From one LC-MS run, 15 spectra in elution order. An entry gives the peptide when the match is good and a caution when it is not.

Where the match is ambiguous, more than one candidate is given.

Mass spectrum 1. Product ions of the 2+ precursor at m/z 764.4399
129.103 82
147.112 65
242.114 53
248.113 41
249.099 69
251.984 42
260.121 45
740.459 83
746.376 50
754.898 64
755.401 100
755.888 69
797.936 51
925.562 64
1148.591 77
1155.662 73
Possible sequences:
1) TGTLTEGKPQVVAVK (confidence 90%)
Mods: none
Elemental formula: C67H118N18O22
Bond coverage: 4 of 14
Protein match: Copper-exporting P-type ATPase (copA, Q8XD24)
Organism: Escherichia coli
Stretches of unproven order: T1-T3, T5-K8, P9-V14
Marked peaks:
129.103 82 y1-18
147.112 65 y1
242.114 53 b3-18
248.113 41 ?
249.099 69 ?
251.984 42 ?
260.121 45 b3
740.459 83 y7
746.376 50 ?
754.898 64 ?
755.401 100 ?
755.888 69 ?
797.936 51 ?
925.562 64 ?
1148.591 77 ?
1155.662 73 y11

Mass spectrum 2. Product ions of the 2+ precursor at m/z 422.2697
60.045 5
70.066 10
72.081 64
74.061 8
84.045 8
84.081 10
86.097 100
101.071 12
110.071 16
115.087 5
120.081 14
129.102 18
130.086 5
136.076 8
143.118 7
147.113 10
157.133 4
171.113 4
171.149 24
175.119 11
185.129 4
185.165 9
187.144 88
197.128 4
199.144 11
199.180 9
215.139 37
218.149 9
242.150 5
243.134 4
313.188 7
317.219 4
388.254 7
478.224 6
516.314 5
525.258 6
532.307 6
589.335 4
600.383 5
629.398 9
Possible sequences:
1) TLIQAVAK (confidence 99%)
Mods: none
Elemental formula: C38H70N10O11
Bond coverage: 6 of 7
Protein match: Alanine--tRNA ligase (alaS, Q8X3W8)
Organism: Escherichia coli
Stretches of unproven order: T1-L2
Marked peaks:
60.045 5 ?
70.066 10 ?
72.081 64 immonium V
74.061 8 a1
84.045 8 immonium Q-17
84.081 10 immonium K-17
86.097 100 immonium L/I
101.071 12 immonium Q
110.071 16 ?
115.087 5 ?
120.081 14 ?
129.102 18 y1-18
130.086 5 y1-17
136.076 8 ?
143.118 7 internal AV-28
147.113 10 y1
157.133 4 ?
171.113 4 internal AV
171.149 24 ?
175.119 11 ?
185.129 4 ?
185.165 9 ?
187.144 88 a2
197.128 4 b2-18
199.144 11 ?
199.180 9 ?
215.139 37 b2
218.149 9 y2
242.150 5 internal IQ
243.134 4 ?
313.188 7 internal IQA
317.219 4 y3
388.254 7 y4
478.224 6 ?
516.314 5 y5
525.258 6 ?
532.307 6 ?
589.335 4 ?
600.383 5 ?
629.398 9 y6

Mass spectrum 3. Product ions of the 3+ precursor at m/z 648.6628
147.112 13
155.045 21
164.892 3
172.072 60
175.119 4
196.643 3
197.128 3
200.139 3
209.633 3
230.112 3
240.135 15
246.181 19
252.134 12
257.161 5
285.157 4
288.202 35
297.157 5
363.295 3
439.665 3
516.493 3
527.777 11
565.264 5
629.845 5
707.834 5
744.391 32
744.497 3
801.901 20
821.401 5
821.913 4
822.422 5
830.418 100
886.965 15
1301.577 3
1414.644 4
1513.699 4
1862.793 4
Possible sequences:
1) GNIGDTQNSIRGEENIVK (confidence 90%)
Mods: none
Elemental formula: C79H134N26O31
Bond coverage: 7 of 17
Protein match: Protein TraG (traG, P33790)
Organism: Escherichia coli
Stretches of unproven order: G1-N2, T6-Q7, N8-I16
Marked peaks:
147.112 13 y1
155.045 21 b2-17
164.892 3 ?
172.072 60 b2
175.119 4 ?
196.643 3 ?
197.128 3 ?
200.139 3 ?
209.633 3 ?
230.112 3 internal TQ
240.135 15 ?
246.181 19 y2
252.134 12 ?
257.161 5 a3
285.157 4 b3
288.202 35 ?
297.157 5 ?
363.295 3 ?
439.665 3 ?
516.493 3 ?
527.777 11 ?
565.264 5 ?
629.845 5 y11(2+)
707.834 5 ?
744.391 32 y13(2+)
744.497 3 ?
801.901 20 y14(2+)
821.401 5 y15-18(2+)
821.913 4 y15-17(2+)
822.422 5 y15-17(2+) 13C
830.418 100 y15(2+)
886.965 15 y16(2+)
1301.577 3 ?
1414.644 4 ?
1513.699 4 ?
1862.793 4 ?

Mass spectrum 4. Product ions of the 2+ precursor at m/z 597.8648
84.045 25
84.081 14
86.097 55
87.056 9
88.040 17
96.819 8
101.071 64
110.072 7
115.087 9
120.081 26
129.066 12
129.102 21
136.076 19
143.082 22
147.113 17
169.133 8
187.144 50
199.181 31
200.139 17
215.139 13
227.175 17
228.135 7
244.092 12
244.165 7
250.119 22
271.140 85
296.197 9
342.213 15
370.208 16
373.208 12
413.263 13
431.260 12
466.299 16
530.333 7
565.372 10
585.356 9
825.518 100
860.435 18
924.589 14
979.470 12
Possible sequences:
1) AAQVPVVVAVNK (confidence 99%)
Mods: none
Elemental formula: C54H95N15O15
Bond coverage: 6 of 11
Protein match: Translation initiation factor IF-2 (infB, P0A706)
Organism: Escherichia coli
Stretches of unproven order: P5-V7, A9-N11
Marked peaks:
84.045 25 immonium Q-17
84.081 14 immonium K-17
86.097 55 ?
87.056 9 immonium N
88.040 17 ?
96.819 8 ?
101.071 64 immonium Q
110.072 7 ?
115.087 9 a2
120.081 26 ?
129.066 12 ?
129.102 21 y1-18
136.076 19 ?
143.082 22 b2
147.113 17 y1
169.133 8 ?
187.144 50 ?
199.181 31 ?
200.139 17 ?
215.139 13 ?
227.175 17 ?
228.135 7 ?
244.092 12 ?
244.165 7 ?
250.119 22 ?
271.140 85 b3
296.197 9 internal VPV
342.213 15 y3-18
370.208 16 b4
373.208 12 ?
413.263 13 y8(2+)
431.260 12 y4
466.299 16 internal PVVVA
530.333 7 y5
565.372 10 internal PVVVAV
585.356 9 ?
825.518 100 y8
860.435 18 ?
924.589 14 y9
979.470 12 ?

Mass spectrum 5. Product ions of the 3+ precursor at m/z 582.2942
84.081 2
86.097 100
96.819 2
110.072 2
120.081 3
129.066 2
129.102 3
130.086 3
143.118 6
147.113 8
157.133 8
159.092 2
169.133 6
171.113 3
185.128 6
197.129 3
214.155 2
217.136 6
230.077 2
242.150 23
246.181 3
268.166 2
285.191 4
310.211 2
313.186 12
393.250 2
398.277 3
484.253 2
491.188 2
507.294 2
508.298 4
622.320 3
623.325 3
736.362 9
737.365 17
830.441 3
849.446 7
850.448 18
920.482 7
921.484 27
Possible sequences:
1) LMFASDIHGSLPATER (confidence 60%)
2) something unlisted (confidence 40%)
Marked peaks:
84.081 2 ?
86.097 100 immonium L/I
96.819 2 ?
110.072 2 immonium H
120.081 3 immonium F
129.066 2 ?
129.102 3 ?
130.086 3 ?
143.118 6 ?
147.113 8 ?
157.133 8 ?
159.092 2 ?
169.133 6 ?
171.113 3 ?
185.128 6 ?
197.129 3 ?
214.155 2 ?
217.136 6 a2
230.077 2 ?
242.150 23 ?
246.181 3 ?
268.166 2 ?
285.191 4 ?
310.211 2 ?
313.186 12 ?
393.250 2 ?
398.277 3 ?
484.253 2 y9(2+)
491.188 2 ?
507.294 2 ?
508.298 4 ?
622.320 3 ?
623.325 3 ?
736.362 9 ?
737.365 17 ?
830.441 3 y8
849.446 7 ?
850.448 18 ?
920.482 7 ?
921.484 27 ?
Probable second peptide in the scan: AGIALNDNFVK [z=2] - b2 129.066, y1 147.113, b3 242.150, y2 246.181, b4 313.186, y3 393.250, y4 507.294, y5 622.320, y6 736.362, y7 849.446, y8 920.482

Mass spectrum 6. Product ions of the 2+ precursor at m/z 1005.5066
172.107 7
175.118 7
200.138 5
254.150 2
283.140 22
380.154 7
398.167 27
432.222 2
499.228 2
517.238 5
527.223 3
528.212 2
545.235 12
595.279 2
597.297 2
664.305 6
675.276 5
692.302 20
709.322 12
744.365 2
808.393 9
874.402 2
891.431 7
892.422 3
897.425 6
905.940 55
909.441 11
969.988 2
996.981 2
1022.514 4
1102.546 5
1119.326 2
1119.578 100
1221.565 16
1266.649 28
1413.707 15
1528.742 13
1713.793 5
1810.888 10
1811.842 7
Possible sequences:
1) AKPGQDFFPLTVNYQER (confidence 99%)
Mods: none
Elemental formula: C92H136N24O27
Bond coverage: 14 of 16
Protein match: Polyribonucleotide nucleotidyltransferase (pnp, Q8X9M3)
Organism: Escherichia coli
Stretches of unproven order: G4-Q5, Q15-E16
Marked peaks:
172.107 7 ?
175.118 7 y1
200.138 5 b2
254.150 2 ?
283.140 22 internal PGQ
380.154 7 ?
398.167 27 internal PGQD
432.222 2 y3
499.228 2 ?
517.238 5 ?
527.223 3 ?
528.212 2 ?
545.235 12 internal PGQDF
595.279 2 y4
597.297 2 b6
664.305 6 ?
675.276 5 ?
692.302 20 y5-17
709.322 12 y5
744.365 2 b7
808.393 9 y6
874.402 2 b8-17
891.431 7 b8
892.422 3 y7-17
897.425 6 y15-17(2+)
905.940 55 y15(2+)
909.441 11 y7
969.988 2 y16(2+)
996.981 2 parent-17(2+)
1022.514 4 y8
1102.546 5 y9-17
1119.326 2 ?
1119.578 100 y9
1221.565 16 ?
1266.649 28 y10
1413.707 15 y11
1528.742 13 y12
1713.793 5 y14
1810.888 10 y15
1811.842 7 ?

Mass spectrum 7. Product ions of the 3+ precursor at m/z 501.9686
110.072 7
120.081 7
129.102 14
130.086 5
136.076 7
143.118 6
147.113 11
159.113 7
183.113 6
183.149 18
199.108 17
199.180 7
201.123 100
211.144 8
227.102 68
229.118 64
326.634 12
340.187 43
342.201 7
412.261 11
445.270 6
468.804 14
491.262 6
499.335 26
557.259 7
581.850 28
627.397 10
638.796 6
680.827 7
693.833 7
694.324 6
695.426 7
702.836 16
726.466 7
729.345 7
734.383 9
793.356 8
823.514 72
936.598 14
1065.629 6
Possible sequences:
1) DLLPELPVQPVRK (confidence 99%)
Mods: none
Elemental formula: C69H118N18O19
Bond coverage: 8 of 12
Protein match: N-methyl-L-tryptophan oxidase (solA, P58523)
Organism: Escherichia coli
Stretches of unproven order: D1-L2, P4-E5, P10-R12
Marked peaks:
110.072 7 ?
120.081 7 ?
129.102 14 y1-18
130.086 5 y1-17
136.076 7 ?
143.118 6 ?
147.113 11 y1
159.113 7 ?
183.113 6 ?
183.149 18 internal LP-28
199.108 17 internal PE-28
199.180 7 ?
201.123 100 a2
211.144 8 internal LP
227.102 68 internal PE
229.118 64 b2
326.634 12 ?
340.187 43 internal LPE
342.201 7 b3
412.261 11 y7(2+)
445.270 6 ?
468.804 14 y8(2+)
491.262 6 ?
499.335 26 y4
557.259 7 ?
581.850 28 y10(2+)
627.397 10 y5
638.796 6 ?
680.827 7 ?
693.833 7 ?
694.324 6 ?
695.426 7 ?
702.836 16 ?
726.466 7 y6
729.345 7 ?
734.383 9 ?
793.356 8 ?
823.514 72 y7
936.598 14 y8
1065.629 6 ?

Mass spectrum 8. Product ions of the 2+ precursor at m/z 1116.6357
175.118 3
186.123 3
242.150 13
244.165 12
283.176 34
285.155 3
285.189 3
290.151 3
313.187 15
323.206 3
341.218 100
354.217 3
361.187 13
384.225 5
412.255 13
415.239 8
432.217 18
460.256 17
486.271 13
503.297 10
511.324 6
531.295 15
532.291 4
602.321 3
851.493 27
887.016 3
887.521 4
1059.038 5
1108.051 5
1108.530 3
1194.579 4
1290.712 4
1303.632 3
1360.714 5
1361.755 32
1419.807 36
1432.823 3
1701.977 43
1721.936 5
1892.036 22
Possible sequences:
1) AAVAFAPGKPLEIVEIDVAPPK (confidence 90%)
Mods: none
Elemental formula: C105H170N24O29
Bond coverage: 9 of 21
Protein match: S-(hydroxymethyl)glutathione dehydrogenase (frmA, Q8X5J4)
Organism: Escherichia coli
Stretches of unproven order: A1-V3, P7-K9, P10-D17, P21-K22
Marked peaks:
175.118 3 ?
186.123 3 internal GK
242.150 13 b3
244.165 12 y2
283.176 34 internal PGK
285.155 3 ?
285.189 3 ?
290.151 3 internal AFA
313.187 15 b4
323.206 3 y3-18
341.218 100 y3
354.217 3 ?
361.187 13 ?
384.225 5 ?
412.255 13 y4
415.239 8 ?
432.217 18 ?
460.256 17 b5
486.271 13 ?
503.297 10 b11-18(2+)
511.324 6 y5
531.295 15 b6
532.291 4 ?
602.321 3 ?
851.493 27 y16(2+)
887.016 3 y17(2+)
887.521 4 y17(2+) 13C
1059.038 5 ?
1108.051 5 ?
1108.530 3 ?
1194.579 4 ?
1290.712 4 ?
1303.632 3 ?
1360.714 5 ?
1361.755 32 ?
1419.807 36 y13
1432.823 3 ?
1701.977 43 y16
1721.936 5 b17
1892.036 22 b19

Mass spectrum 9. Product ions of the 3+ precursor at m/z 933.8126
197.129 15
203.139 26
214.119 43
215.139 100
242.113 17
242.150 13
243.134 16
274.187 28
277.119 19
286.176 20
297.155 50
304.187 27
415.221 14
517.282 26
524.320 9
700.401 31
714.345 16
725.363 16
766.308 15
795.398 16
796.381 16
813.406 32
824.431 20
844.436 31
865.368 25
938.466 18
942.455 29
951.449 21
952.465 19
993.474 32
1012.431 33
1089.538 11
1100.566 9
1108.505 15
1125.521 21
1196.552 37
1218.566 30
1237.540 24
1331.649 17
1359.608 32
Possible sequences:
1) TLAEGQNVEFEIQDGQKGPAAVNVTAI (confidence 90%)
Mods: none
Elemental formula: C121H195N33O43
Bond coverage: 11 of 26
Protein match: Cold shock-like protein CspC (cspC, P0A9Y8)
Organism: Escherichia coli
Stretches of unproven order: T1-L2, G5-Q6, F10-E11, Q13-V24, A26-I27
Marked peaks:
197.129 15 b2-18
203.139 26 y2
214.119 43 ?
215.139 100 b2
242.113 17 ?
242.150 13 internal AAV
243.134 16 ?
274.187 28 ?
277.119 19 ?
286.176 20 b3
297.155 50 internal GPAA
304.187 27 y3
415.221 14 b4
517.282 26 ?
524.320 9 ?
700.401 31 ?
714.345 16 b7
725.363 16 ?
766.308 15 ?
795.398 16 b8-18
796.381 16 b8-17
813.406 32 b8
824.431 20 ?
844.436 31 ?
865.368 25 ?
938.466 18 ?
942.455 29 b9
951.449 21 ?
952.465 19 ?
993.474 32 ?
1012.431 33 ?
1089.538 11 ?
1100.566 9 y21(2+)
1108.505 15 ?
1125.521 21 ?
1196.552 37 ?
1218.566 30 b11
1237.540 24 ?
1331.649 17 b12
1359.608 32 ?

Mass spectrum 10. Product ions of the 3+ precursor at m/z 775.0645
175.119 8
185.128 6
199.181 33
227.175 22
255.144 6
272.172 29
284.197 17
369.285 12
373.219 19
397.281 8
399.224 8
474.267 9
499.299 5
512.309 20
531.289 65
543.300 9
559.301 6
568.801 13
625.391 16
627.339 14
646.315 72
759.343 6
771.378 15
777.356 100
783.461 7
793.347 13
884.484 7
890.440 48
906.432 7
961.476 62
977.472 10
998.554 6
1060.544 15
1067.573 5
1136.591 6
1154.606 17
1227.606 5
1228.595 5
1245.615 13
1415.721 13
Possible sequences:
1) AEEEADKAIAALQVLPDTPWR (confidence 55%)
2) something unlisted (confidence 45%)
Marked peaks:
175.119 8 y1
185.128 6 ?
199.181 33 ?
227.175 22 ?
255.144 6 ?
272.172 29 ?
284.197 17 ?
369.285 12 ?
373.219 19 ?
397.281 8 ?
399.224 8 ?
474.267 9 ?
499.299 5 ?
512.309 20 ?
531.289 65 ?
543.300 9 ?
559.301 6 y4
568.801 13 ?
625.391 16 ?
627.339 14 ?
646.315 72 ?
759.343 6 ?
771.378 15 y6
777.356 100 ?
783.461 7 ?
793.347 13 ?
884.484 7 ?
890.440 48 ?
906.432 7 ?
961.476 62 ?
977.472 10 ?
998.554 6 ?
1060.544 15 ?
1067.573 5 ?
1136.591 6 ?
1154.606 17 ?
1227.606 5 ?
1228.595 5 ?
1245.615 13 ?
1415.721 13 ?

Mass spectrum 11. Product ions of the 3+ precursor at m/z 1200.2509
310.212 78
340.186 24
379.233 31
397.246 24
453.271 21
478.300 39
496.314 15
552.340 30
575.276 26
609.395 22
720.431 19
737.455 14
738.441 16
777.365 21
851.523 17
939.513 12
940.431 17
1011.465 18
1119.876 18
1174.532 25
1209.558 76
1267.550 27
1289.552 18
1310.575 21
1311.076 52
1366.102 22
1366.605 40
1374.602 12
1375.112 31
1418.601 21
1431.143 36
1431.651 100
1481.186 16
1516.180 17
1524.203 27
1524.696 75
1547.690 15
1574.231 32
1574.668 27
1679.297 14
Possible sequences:
1) LEPIVSVLQSDPEQFEQLKEDYAYSQQMQR (confidence 90%)
Mods: none
Elemental formula: C158H244N40O54S
Bond coverage: 13 of 29
Protein match: Chromosome partition protein MukB (mukB, Q8XDG0)
Organism: Escherichia coli
Stretches of unproven order: L1-P3, S6-V7, S10-D11, P12-K19, S25-R30
Marked peaks:
310.212 78 internal PIV
340.186 24 b3
379.233 31 ?
397.246 24 internal PIVS
453.271 21 b4
478.300 39 ?
496.314 15 internal PIVSV
552.340 30 b5
575.276 26 ?
609.395 22 internal PIVSVL
720.431 19 b7-18
737.455 14 ?
738.441 16 b7
777.365 21 y6
851.523 17 b8
939.513 12 ?
940.431 17 y7
1011.465 18 y8
1119.876 18 ?
1174.532 25 y9
1209.558 76 y19(2+)
1267.550 27 ?
1289.552 18 y10
1310.575 21 y21(2+)
1311.076 52 y21(2+) 13C
1366.102 22 y22-17(2+)
1366.605 40 y22-17(2+) 13C
1374.602 12 y22(2+)
1375.112 31 y22(2+) 13C
1418.601 21 y11
1431.143 36 y23(2+)
1431.651 100 y23(2+) 13C
1481.186 16 ?
1516.180 17 ?
1524.203 27 y25(2+)
1524.696 75 y25(2+) 13C
1547.690 15 ?
1574.231 32 ?
1574.668 27 ?
1679.297 14 ?

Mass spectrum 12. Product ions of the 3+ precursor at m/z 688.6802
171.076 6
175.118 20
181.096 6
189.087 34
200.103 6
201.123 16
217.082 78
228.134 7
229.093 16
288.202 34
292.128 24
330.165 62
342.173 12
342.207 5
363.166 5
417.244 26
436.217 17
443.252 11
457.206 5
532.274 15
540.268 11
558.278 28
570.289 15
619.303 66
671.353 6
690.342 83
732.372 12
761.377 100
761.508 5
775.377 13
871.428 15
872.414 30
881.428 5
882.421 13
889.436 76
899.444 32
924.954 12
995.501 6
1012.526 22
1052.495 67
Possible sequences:
1) SELLDINNLYQAASDEIR (confidence 99%)
Mods: none
Elemental formula: C88H142N24O33
Bond coverage: 15 of 17
Protein match: DNA-binding transcriptional repressor RacR (racR, P76062)
Organism: Escherichia coli
Stretches of unproven order: S1-E2
Marked peaks:
171.076 6 ?
175.118 20 y1
181.096 6 ?
189.087 34 a2
200.103 6 internal QA
201.123 16 ?
217.082 78 b2
228.134 7 internal IN
229.093 16 internal NN
288.202 34 y2
292.128 24 internal YQ
330.165 62 b3
342.173 12 internal INN
342.207 5 ?
363.166 5 internal YQA
417.244 26 y3
436.217 17 y8-18(2+)
443.252 11 b4
457.206 5 internal DINN
532.274 15 y4
540.268 11 b5-18
558.278 28 b5
570.289 15 ?
619.303 66 y5
671.353 6 b6
690.342 83 y6
732.372 12 ?
761.377 100 y7
761.508 5 ?
775.377 13 ?
871.428 15 y8-18
872.414 30 y8-17
881.428 5 b8-18
882.421 13 b8-17
889.436 76 y8
899.444 32 b8
924.954 12 ?
995.501 6 b9-17
1012.526 22 b9
1052.495 67 y9

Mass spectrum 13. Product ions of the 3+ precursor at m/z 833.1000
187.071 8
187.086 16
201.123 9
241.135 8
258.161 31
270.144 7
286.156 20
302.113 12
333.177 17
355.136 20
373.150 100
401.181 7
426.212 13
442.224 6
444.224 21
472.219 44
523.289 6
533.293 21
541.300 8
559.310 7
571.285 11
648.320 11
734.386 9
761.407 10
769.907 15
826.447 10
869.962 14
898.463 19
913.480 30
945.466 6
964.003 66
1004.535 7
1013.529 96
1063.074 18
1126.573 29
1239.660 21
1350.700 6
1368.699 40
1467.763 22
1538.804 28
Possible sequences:
1) ADWVVTSSIAVELIDHLDSLGEK (confidence 99%)
Mods: none
Elemental formula: C111H177N27O38
Bond coverage: 17 of 22
Protein match: Quinolinate synthase (nadA, Q8X963)
Organism: Escherichia coli
Stretches of unproven order: A1-D2, I14-D15, S19-L20, G21-K23
Marked peaks:
187.071 8 b2
187.086 16 ?
201.123 9 internal VT
241.135 8 ?
258.161 31 internal WV-28
270.144 7 ?
286.156 20 internal WV
302.113 12 internal DW
333.177 17 y3
355.136 20 b3-18
373.150 100 b3
401.181 7 internal DWV
426.212 13 ?
442.224 6 ?
444.224 21 a4
472.219 44 b4
523.289 6 ?
533.293 21 y5
541.300 8 ?
559.310 7 ?
571.285 11 b5
648.320 11 y6
734.386 9 y13(2+)
761.407 10 y7
769.907 15 y14(2+)
826.447 10 y15(2+)
869.962 14 y16(2+)
898.463 19 y8
913.480 30 y17(2+)
945.466 6 ?
964.003 66 y18(2+)
1004.535 7 y19-18(2+)
1013.529 96 y19(2+)
1063.074 18 y20(2+)
1126.573 29 y10
1239.660 21 y11
1350.700 6 y12-18
1368.699 40 y12
1467.763 22 y13
1538.804 28 y14

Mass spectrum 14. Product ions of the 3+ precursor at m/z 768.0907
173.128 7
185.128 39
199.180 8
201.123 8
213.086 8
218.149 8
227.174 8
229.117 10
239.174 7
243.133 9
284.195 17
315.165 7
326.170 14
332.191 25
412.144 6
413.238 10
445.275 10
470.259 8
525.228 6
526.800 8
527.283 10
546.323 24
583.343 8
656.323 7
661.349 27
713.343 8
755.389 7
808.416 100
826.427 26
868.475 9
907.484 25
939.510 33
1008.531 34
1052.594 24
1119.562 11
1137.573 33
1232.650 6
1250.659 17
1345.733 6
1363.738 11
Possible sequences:
1) ALVEGGADLILIETVFDTLNAK (confidence 99%)
Mods: none
Elemental formula: C104H172N24O34
Bond coverage: 18 of 21
Protein match: Methionine synthase (metH, P13009)
Organism: Escherichia coli
Stretches of unproven order: A1-L2, A7-D8, A21-K22
Marked peaks:
173.128 7 ?
185.128 39 b2
199.180 8 internal LI-28
201.123 8 y2-17
213.086 8 ?
218.149 8 y2
227.174 8 internal LI
229.117 10 internal VE
239.174 7 ?
243.133 9 internal IE
284.195 17 b3
315.165 7 y3-17
326.170 14 ?
332.191 25 y3
412.144 6 ?
413.238 10 b4
445.275 10 y4
470.259 8 b5
525.228 6 ?
526.800 8 ?
527.283 10 b6
546.323 24 y5
583.343 8 ?
656.323 7 ?
661.349 27 y6
713.343 8 b8
755.389 7 ?
808.416 100 y7
826.427 26 b9
868.475 9 ?
907.484 25 y8
939.510 33 b10
1008.531 34 y9
1052.594 24 b11
1119.562 11 y10-18
1137.573 33 y10
1232.650 6 y11-18
1250.659 17 y11
1345.733 6 y12-18
1363.738 11 y12

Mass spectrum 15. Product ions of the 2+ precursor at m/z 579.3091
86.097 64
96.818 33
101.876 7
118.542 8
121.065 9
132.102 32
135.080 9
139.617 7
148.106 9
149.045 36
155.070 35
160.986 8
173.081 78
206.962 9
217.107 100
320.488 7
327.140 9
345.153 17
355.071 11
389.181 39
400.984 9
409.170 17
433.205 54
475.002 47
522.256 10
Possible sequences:
1) (-17.03)-QEPALIDYLI (confidence 90%)
Mods: cyclisation to pyroglutamate on the N-terminus
Elemental formula: C55H84N10O17
Bond coverage: 3 of 9
Protein match: GTPase HflX (hflX, P25519)
Organism: Escherichia coli
Stretches of unproven order: Q1-A4, I6-L9
Marked peaks:
86.097 64 immonium L/I
96.818 33 ?
101.876 7 ?
118.542 8 ?
121.065 9 ?
132.102 32 y1
135.080 9 ?
139.617 7 ?
148.106 9 ?
149.045 36 ?
155.070 35 ?
160.986 8 ?
173.081 78 ?
206.962 9 ?
217.107 100 ?
320.488 7 ?
327.140 9 ?
345.153 17 ?
355.071 11 ?
389.181 39 ?
400.984 9 ?
409.170 17 b4
433.205 54 ?
475.002 47 ?
522.256 10 b5

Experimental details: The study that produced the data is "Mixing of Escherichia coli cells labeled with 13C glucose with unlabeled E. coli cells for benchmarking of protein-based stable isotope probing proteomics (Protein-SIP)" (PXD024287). Biological source: Escherichia coli. enzyme=trypsin. Recorded with HCD fragmentation (instrument: Q Exactive Plus).